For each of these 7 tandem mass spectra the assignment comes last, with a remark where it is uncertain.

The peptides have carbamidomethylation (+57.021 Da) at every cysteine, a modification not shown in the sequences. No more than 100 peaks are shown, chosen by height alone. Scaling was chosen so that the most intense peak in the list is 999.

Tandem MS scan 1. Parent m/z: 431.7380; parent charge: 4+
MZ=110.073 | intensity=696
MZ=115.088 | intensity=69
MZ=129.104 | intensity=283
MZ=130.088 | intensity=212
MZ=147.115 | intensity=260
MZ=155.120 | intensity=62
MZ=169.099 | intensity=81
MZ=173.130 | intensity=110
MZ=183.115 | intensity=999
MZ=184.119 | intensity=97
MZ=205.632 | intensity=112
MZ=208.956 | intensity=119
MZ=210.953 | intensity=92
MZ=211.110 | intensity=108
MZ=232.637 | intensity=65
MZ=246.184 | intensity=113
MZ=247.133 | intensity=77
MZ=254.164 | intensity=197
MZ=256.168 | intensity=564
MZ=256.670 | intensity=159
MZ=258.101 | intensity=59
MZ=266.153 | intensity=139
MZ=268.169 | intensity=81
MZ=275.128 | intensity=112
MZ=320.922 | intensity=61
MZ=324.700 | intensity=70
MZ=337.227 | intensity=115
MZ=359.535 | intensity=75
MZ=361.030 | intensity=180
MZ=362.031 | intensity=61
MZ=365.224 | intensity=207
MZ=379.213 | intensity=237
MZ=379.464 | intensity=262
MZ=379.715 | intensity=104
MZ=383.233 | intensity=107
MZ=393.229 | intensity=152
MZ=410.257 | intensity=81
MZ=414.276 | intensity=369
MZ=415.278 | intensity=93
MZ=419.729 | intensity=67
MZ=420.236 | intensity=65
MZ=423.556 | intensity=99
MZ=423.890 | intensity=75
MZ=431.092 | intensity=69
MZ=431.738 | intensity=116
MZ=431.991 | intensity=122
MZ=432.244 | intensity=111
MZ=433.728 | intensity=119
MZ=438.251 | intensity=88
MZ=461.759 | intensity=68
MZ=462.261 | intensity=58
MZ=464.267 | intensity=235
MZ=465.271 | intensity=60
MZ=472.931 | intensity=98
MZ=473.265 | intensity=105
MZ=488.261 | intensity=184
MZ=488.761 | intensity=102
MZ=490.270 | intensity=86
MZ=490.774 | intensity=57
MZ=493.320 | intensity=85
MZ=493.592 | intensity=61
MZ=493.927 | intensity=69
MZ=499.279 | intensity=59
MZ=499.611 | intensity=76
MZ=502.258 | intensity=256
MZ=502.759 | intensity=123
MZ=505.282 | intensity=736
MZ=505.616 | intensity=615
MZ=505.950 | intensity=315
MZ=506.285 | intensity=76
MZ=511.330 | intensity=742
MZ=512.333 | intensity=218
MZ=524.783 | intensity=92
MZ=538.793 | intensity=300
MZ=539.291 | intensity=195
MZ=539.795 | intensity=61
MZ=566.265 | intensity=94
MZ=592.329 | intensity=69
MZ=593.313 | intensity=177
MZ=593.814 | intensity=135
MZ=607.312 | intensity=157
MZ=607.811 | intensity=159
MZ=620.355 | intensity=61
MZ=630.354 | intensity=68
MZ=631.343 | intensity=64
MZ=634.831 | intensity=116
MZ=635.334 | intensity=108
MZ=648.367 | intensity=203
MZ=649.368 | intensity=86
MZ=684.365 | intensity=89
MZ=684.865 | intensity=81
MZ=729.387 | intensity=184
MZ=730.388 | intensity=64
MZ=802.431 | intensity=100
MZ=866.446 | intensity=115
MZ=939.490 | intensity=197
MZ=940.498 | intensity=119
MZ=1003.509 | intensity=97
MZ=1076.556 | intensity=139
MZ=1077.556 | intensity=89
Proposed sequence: (pyro)-QVPRPSPGHHHPPAVK
Estimated probability: 0.99
Fragment ions: 110.07 (imm H) | 129.10 (y(1)-H2O) | 130.09 (y(1)-NH3) | 147.12 (y(1)) | 169.10 (PA internal) | 183.12 (a(2)) | 184.12 (a(2) 13C) | 211.11 (b(2)) | 232.64 (b(4)++) | 246.18 (y(2)) | 247.13 (HH-CO internal) | 254.16 (PR internal) | 256.17 (y(5)++) | 256.67 (y(5)++ 13C) | 266.15 (PPA internal) | 268.17 (PAV internal) | 275.13 (HH internal) | 324.70 (y(6)++) | 359.54 (y(10)+++) | 365.22 (PPAV internal) | 379.21 (y(14)++++) | 379.46 (y(14)++++ 13C) | 379.72 (y(14)++++ 13C2) | 393.23 (y(7)++) | 414.28 (y(4)) | 415.28 (y(4) 13C) | 431.74 (parent++++) | 431.99 (parent++++ 13C) | 432.24 (parent++++ 13C2) | 438.25 (PRPS internal) | 461.76 (y(8)++) | 462.26 (y(8)++ 13C) | 464.27 (b(4)) | 465.27 (b(4) 13C) | 472.93 (y(13)+++) | 473.27 (y(13)+++ 13C) | 490.27 (y(9)++) | 490.77 (y(9)++ 13C) | 493.59 (b(14)+++) | 493.93 (b(14)+++ 13C) | 505.28 (y(14)+++) | 505.62 (y(14)+++ 13C) | 505.95 (y(14)+++ 13C2) | 506.29 (y(14)+++ 13C3) | 511.33 (y(5)) | 512.33 (y(5) 13C) | 538.79 (y(10)++) | 539.29 (y(10)++ 13C) | 539.80 (y(10)++ 13C2) | 566.27 (PGHHH internal) | 592.33 (PRPSPG internal) | 607.31 (b(11)++) | 607.81 (b(11)++ 13C) | 802.43 (b(8)) | 939.49 (b(9)) | 940.50 (b(9) 13C) | 1076.56 (b(10)) | 1077.56 (b(10) 13C)

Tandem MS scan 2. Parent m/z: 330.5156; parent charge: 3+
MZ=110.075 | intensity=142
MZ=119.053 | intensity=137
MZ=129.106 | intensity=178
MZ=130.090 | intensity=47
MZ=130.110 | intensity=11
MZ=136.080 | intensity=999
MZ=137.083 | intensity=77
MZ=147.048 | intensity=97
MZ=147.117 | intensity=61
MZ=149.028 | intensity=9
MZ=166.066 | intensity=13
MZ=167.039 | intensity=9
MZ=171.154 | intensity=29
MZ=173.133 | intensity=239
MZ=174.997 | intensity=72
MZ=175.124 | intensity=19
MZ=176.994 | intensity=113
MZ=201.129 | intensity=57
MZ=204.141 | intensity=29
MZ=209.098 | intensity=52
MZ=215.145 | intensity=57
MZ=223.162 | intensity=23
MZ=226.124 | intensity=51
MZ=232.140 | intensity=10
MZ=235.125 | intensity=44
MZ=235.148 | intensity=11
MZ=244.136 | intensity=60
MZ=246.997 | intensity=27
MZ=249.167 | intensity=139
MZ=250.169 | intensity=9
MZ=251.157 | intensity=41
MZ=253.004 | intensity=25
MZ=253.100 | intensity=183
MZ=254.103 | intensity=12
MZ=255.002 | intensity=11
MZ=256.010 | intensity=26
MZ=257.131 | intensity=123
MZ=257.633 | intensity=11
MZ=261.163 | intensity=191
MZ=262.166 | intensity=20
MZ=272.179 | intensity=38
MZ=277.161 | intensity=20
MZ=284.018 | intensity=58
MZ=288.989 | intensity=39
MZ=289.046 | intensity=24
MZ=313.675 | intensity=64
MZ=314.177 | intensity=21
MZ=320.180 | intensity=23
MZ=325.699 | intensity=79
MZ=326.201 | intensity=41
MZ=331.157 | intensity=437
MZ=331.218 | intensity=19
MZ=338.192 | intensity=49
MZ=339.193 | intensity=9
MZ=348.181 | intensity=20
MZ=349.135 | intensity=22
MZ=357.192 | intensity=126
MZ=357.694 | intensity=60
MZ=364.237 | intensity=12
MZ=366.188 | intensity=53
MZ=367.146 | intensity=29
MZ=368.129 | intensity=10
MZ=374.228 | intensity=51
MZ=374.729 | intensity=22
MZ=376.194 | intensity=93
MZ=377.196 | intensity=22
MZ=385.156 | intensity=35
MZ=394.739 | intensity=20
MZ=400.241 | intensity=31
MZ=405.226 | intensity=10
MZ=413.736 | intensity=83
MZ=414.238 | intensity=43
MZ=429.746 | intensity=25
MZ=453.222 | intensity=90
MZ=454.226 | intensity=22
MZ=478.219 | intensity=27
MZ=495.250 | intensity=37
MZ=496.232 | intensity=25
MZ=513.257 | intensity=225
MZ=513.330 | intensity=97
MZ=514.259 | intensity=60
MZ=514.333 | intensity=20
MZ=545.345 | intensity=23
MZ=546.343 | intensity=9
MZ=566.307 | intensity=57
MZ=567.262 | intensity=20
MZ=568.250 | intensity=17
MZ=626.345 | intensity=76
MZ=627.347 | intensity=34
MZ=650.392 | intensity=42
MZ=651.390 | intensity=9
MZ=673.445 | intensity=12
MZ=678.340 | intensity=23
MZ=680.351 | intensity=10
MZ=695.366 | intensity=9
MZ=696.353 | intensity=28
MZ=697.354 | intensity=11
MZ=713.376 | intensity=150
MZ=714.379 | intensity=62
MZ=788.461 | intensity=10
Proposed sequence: YISIFYAL
Estimated probability: 0.60
Competing matches: none of these 0.40
Fragment ions: 626.35 (y(5)) | 627.35 (y(5) 13C) | 695.37 (y(6)-H2O) | 713.38 (y(6)) | 714.38 (y(6) 13C)

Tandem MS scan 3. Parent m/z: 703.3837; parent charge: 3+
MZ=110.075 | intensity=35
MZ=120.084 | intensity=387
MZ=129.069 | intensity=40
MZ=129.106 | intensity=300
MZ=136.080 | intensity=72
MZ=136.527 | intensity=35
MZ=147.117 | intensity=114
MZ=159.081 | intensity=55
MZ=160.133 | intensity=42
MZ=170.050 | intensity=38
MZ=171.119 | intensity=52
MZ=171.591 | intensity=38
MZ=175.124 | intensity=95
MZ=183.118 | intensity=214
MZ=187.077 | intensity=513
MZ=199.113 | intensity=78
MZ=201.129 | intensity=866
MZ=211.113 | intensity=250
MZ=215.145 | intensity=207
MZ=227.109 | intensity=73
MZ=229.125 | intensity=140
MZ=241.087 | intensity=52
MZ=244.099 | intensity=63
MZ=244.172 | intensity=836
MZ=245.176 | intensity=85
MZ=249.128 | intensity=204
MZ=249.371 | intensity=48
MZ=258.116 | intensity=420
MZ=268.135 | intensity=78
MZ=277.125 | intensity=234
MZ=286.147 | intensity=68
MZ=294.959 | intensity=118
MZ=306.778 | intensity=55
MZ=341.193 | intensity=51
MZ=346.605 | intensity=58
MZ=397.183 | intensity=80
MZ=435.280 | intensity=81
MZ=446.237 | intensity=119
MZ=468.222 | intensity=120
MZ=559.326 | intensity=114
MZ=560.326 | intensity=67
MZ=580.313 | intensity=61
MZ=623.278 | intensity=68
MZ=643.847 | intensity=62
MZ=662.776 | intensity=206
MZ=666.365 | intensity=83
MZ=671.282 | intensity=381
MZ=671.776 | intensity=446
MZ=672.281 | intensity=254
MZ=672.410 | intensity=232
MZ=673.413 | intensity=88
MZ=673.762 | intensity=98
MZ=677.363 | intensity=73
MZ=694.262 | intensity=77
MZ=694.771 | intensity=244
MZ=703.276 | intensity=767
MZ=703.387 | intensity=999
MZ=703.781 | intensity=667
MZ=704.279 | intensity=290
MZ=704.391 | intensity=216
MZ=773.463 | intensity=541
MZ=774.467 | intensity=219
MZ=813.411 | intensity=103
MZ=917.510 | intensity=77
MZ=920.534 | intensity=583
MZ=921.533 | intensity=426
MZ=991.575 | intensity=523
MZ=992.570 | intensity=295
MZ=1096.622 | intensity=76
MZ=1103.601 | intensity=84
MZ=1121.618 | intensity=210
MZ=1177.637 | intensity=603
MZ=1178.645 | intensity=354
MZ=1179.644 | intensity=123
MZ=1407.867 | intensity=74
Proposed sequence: (ac)-EKKFKEVGEAFTILSDPK
Estimated probability: 0.55
Competing matches: none of these 0.45
Fragment ions: 580.31 (y(11)-H2O++)

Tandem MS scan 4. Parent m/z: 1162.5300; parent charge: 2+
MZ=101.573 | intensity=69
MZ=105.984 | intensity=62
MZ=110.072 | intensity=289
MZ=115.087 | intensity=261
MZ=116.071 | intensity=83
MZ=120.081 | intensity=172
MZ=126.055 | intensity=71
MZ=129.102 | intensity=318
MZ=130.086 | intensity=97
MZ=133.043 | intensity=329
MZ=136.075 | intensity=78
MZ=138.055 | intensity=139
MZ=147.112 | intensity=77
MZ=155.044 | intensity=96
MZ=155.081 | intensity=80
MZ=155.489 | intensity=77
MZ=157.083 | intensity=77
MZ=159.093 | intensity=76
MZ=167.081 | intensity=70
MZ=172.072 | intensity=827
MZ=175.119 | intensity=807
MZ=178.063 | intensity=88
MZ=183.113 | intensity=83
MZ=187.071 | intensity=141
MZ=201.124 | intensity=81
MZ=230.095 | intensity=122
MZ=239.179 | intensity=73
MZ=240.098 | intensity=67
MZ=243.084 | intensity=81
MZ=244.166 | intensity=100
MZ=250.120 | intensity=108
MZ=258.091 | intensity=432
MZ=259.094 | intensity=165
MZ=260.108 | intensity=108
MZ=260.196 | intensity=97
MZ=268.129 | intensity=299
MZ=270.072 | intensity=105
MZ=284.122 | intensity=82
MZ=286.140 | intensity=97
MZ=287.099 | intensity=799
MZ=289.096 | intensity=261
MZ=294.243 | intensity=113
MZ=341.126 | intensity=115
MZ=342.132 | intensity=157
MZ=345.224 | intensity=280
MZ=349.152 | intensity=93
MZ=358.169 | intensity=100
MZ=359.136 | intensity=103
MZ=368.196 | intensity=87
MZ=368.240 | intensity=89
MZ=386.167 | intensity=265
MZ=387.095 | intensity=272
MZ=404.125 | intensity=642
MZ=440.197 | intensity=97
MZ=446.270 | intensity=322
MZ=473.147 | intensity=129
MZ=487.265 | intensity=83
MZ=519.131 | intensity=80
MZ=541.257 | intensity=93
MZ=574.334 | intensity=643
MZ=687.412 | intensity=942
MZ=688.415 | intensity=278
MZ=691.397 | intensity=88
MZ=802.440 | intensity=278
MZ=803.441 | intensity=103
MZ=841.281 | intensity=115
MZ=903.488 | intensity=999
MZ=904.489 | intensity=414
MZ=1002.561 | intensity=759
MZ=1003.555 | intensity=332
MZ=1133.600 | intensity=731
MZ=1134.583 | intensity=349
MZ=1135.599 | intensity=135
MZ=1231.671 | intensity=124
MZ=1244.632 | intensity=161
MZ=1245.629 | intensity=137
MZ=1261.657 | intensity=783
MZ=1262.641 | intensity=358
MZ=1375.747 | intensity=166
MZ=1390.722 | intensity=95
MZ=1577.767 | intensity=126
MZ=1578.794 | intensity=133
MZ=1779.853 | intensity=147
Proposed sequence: NGDVCQDCIQMVTDIQTAVR selected as M+1
Estimated probability: 0.90
Fragment ions: 133.04 (imm C(cam)) | 155.04 (b(2)-NH3) | 172.07 (b(2)) | 175.12 (y(1)) | 183.11 (VT-H2O internal) | 201.12 (VT internal) | 260.11 (VC internal) | 270.07 (b(3)-NH3) | 287.10 (b(3)) | 289.10 (CQ internal) | 345.22 (y(3)) | 358.17 (a(4)) | 386.17 (b(4)) | 404.13 (CQD internal) | 446.27 (y(4)) | 574.33 (y(5)) | 687.41 (y(6)) | 688.42 (y(6) 13C) | 802.44 (y(7)) | 803.44 (y(7) 13C) | 903.49 (y(8)) | 904.49 (y(8) 13C) | 1002.56 (y(9)) | 1133.60 (y(10)) | 1244.63 (y(11)-NH3) | 1245.63 (y(11)-NH3 13C) | 1261.66 (y(11))

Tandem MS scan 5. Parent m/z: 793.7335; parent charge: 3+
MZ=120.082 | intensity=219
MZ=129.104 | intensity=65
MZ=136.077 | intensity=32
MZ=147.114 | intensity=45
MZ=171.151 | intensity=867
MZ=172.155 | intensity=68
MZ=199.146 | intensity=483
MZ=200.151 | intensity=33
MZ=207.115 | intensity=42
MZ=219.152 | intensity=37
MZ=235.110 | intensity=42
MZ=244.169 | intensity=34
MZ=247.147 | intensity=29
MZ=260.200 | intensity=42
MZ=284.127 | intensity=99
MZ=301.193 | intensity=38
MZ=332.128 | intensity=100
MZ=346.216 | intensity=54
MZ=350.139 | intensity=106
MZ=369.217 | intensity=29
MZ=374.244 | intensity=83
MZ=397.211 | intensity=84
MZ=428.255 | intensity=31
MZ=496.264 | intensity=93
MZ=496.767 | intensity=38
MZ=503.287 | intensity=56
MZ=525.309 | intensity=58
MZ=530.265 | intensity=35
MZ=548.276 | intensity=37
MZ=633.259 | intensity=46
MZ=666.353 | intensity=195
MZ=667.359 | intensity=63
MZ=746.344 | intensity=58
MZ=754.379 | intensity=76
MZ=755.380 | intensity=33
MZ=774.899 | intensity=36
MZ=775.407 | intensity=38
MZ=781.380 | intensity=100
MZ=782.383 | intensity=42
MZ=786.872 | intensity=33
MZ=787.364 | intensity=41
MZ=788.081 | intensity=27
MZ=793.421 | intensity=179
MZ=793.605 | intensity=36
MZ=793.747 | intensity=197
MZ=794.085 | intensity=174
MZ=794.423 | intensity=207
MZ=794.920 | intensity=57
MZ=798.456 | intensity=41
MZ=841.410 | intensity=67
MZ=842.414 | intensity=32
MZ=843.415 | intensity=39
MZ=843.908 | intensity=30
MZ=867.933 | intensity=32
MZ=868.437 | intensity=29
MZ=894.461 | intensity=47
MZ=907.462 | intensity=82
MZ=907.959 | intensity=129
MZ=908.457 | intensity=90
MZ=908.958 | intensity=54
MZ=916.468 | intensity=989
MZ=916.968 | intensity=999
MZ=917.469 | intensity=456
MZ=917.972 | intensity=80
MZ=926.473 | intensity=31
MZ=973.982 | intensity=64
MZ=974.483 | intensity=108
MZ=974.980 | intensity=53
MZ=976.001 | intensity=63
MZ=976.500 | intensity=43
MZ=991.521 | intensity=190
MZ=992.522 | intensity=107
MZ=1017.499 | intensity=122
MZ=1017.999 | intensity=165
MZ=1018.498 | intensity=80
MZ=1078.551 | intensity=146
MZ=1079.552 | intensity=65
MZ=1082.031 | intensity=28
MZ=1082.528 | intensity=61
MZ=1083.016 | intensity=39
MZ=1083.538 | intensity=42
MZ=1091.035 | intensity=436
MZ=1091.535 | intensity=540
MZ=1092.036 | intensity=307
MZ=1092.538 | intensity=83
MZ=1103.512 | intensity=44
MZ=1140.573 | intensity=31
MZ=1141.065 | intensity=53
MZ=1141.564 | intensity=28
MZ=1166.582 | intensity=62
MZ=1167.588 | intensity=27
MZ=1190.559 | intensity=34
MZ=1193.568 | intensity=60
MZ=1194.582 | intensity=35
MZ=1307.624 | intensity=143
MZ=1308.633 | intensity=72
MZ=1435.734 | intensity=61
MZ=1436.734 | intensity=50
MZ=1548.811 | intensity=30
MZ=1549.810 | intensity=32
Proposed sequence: VVFSDPGELKNDSPLDYENIK
Estimated probability: 0.99
Fragment ions: 120.08 (imm F) | 129.10 (y(1)-H2O) | 136.08 (imm Y) | 147.11 (y(1)) | 171.15 (a(2)) | 172.16 (a(2) 13C) | 199.15 (b(2)) | 200.15 (b(2) 13C) | 207.12 (FS-CO internal) | 219.15 (VF-CO internal) | 235.11 (FS internal) | 247.15 (VF internal) | 260.20 (y(2)) | 284.13 (PGE internal) | 332.13 (FSD-H2O internal) | 346.22 (b(3)) | 350.14 (FSD internal) | 374.24 (y(3)) | 397.21 (PGEL internal) | 428.26 (GELK internal) | 496.26 (y(8)++) | 496.77 (y(8)++ 13C) | 503.29 (y(4)) | 525.31 (PGELK internal) | 530.27 (b(5)-H2O) | 548.28 (b(5)) | 666.35 (y(5)) | 667.36 (y(5) 13C) | 774.90 (y(13)++) | 775.41 (y(13)++ 13C) | 781.38 (y(6)) | 782.38 (y(6) 13C) | 867.93 (y(15)++) | 868.44 (y(15)++ 13C) | 894.46 (y(7)) | 907.46 (y(16)-H2O++) | 907.96 (y(16)-NH3++) | 908.46 (y(16)-NH3++ 13C) | 908.96 (y(16)-NH3++ 13C2) | 916.47 (y(16)++) | 916.97 (y(16)++ 13C) | 917.47 (y(16)++ 13C2) | 917.97 (y(16)++ 13C3) | 926.47 (b(9)-H2O) | 973.98 (y(17)++) | 974.48 (y(17)++ 13C) | 974.98 (y(17)++ 13C2) | 991.52 (y(8)) | 992.52 (y(8) 13C) | 1017.50 (y(18)++) | 1018.00 (y(18)++ 13C) | 1018.50 (y(18)++ 13C2) | 1078.55 (y(9)) | 1079.55 (y(9) 13C) | 1082.03 (y(19)-H2O++) | 1082.53 (y(19)-NH3++) | 1091.04 (y(19)++) | 1091.54 (y(19)++ 13C) | 1092.04 (y(19)++ 13C2) | 1092.54 (y(19)++ 13C3) | 1140.57 (y(20)++) | 1141.07 (y(20)++ 13C) | 1141.56 (y(20)++ 13C2) | 1307.62 (y(11)) | 1308.63 (y(11) 13C) | 1435.73 (y(12)) | 1436.73 (y(12) 13C) | 1548.81 (y(13)) | 1549.81 (y(13) 13C)

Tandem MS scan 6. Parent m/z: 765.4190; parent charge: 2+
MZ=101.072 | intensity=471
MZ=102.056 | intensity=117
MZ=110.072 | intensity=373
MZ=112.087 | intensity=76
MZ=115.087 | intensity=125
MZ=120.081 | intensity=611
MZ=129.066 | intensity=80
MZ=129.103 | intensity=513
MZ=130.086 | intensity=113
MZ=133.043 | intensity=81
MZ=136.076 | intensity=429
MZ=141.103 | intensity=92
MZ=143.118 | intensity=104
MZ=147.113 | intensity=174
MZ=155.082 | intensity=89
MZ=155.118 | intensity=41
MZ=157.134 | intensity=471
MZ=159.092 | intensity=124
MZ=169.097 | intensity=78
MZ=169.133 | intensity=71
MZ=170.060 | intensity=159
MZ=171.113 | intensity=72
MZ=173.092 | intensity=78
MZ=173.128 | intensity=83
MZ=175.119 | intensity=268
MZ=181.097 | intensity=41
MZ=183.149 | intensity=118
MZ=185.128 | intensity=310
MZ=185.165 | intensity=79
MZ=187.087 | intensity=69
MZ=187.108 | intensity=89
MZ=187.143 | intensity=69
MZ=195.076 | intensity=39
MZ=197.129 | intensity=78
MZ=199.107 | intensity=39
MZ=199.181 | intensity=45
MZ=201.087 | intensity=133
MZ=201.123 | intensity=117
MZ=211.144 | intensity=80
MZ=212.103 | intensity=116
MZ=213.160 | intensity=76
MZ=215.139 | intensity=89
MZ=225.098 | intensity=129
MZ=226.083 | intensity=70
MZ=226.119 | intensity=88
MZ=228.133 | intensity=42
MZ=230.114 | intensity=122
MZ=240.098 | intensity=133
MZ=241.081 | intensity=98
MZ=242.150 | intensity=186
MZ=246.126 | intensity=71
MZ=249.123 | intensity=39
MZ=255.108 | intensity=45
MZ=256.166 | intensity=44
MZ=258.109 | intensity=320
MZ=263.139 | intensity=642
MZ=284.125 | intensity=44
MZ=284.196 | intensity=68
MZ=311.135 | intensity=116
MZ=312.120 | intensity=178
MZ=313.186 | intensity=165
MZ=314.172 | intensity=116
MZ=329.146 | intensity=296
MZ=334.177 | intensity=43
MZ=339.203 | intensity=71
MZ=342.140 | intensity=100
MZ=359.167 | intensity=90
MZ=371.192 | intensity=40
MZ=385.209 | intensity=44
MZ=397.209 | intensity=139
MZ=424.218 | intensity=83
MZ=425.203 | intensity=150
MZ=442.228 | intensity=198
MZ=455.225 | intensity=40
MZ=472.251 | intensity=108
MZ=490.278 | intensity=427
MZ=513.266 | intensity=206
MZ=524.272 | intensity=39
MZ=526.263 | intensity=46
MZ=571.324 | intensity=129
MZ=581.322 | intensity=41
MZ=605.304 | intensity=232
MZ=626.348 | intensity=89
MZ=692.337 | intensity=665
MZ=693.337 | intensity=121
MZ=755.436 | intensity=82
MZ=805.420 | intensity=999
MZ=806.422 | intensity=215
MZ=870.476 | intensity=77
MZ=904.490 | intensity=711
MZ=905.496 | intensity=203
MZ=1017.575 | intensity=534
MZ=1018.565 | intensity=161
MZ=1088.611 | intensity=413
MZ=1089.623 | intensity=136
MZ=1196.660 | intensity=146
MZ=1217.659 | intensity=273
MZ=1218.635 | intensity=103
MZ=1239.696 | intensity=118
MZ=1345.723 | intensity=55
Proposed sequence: ALQEALVLSDRAPF
Estimated probability: 0.99
Fragment ions: 101.07 (imm Q) | 102.06 (imm E) | 112.09 (imm R-NH3) | 120.08 (imm F) | 141.10 (AP-CO internal) | 157.13 (a(2)) | 169.10 (AP internal) | 173.09 (EA-CO internal) | 173.13 (LS-CO internal) | 185.13 (b(2)) | 185.17 (LV-CO internal) | 201.09 (EA internal) | 201.12 (LS internal) | 213.16 (LV internal) | 230.11 (QE-CO internal) | 240.10 (QE-H2O internal) | 242.15 (LQ internal) | 258.11 (QE internal) | 263.14 (y(2)) | 284.20 (ALV internal) | 311.14 (QEA-H2O internal) | 313.19 (b(3)) | 314.17 (EAL internal) | 329.15 (QEA internal) | 334.18 (y(3)) | 359.17 (SDR internal) | 371.19 (LQE internal) | 424.22 (b(4)-H2O) | 425.20 (b(4)-NH3) | 442.23 (b(4)) | 472.25 (LSDR internal) | 490.28 (y(4)) | 513.27 (b(5)) | 605.30 (y(5)) | 626.35 (b(6)) | 692.34 (y(6)) | 693.34 (y(6) 13C) | 805.42 (y(7)) | 806.42 (y(7) 13C) | 904.49 (y(8)) | 905.50 (y(8) 13C) | 1017.58 (y(9)) | 1088.61 (y(10)) | 1089.62 (y(10) 13C) | 1196.66 (b(11)) | 1217.66 (y(11)) | 1345.72 (y(12))

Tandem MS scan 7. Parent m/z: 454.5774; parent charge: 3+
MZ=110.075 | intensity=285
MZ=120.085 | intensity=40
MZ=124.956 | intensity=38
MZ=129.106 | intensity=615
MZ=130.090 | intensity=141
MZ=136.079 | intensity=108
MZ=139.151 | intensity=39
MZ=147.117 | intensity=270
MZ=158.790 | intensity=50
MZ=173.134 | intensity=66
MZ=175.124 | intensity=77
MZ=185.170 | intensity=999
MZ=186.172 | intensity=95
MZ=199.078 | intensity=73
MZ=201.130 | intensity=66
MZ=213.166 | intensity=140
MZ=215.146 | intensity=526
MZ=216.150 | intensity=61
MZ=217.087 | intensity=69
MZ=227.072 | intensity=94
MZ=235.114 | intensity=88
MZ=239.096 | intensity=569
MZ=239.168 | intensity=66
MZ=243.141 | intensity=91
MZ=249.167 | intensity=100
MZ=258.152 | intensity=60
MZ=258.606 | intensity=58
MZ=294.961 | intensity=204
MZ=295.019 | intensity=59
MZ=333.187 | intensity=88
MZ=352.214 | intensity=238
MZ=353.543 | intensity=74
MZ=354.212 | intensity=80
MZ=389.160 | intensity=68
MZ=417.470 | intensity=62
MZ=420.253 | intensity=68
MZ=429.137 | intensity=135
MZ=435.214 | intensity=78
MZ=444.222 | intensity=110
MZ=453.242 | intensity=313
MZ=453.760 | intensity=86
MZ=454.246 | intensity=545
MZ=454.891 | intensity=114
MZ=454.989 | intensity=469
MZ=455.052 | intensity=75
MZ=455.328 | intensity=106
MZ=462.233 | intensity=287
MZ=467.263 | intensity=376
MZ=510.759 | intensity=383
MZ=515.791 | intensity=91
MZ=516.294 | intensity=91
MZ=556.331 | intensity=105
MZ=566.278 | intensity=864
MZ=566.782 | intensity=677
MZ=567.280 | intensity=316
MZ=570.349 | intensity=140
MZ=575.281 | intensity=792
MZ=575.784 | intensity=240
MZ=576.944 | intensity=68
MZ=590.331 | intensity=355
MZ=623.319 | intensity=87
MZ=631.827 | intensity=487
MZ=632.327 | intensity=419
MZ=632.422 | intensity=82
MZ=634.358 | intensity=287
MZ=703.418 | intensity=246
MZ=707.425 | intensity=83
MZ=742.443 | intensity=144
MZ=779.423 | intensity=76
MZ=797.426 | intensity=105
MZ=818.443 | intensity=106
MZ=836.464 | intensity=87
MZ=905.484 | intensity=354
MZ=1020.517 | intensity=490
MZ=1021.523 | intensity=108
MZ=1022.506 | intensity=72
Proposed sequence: VLEDSDLKKSDI
Estimated probability: 0.90
Fragment ions: 352.21 (y(6)++) | 510.76 (y(9)++) | 566.28 (y(10)-H2O++) | 566.78 (y(10)-H2O++ 13C) | 567.28 (y(10)-H2O++ 13C2) | 575.28 (y(10)++) | 575.78 (y(10)++ 13C) | 623.32 (y(11)-NH3++) | 631.83 (y(11)++) | 632.33 (y(11)++ 13C) | 703.42 (y(6)) | 818.44 (y(7)) | 905.48 (y(8)) | 1020.52 (y(9)) | 1021.52 (y(9) 13C)

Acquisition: The sample was obtained from Homo sapiens. Acquired with HCD fragmentation.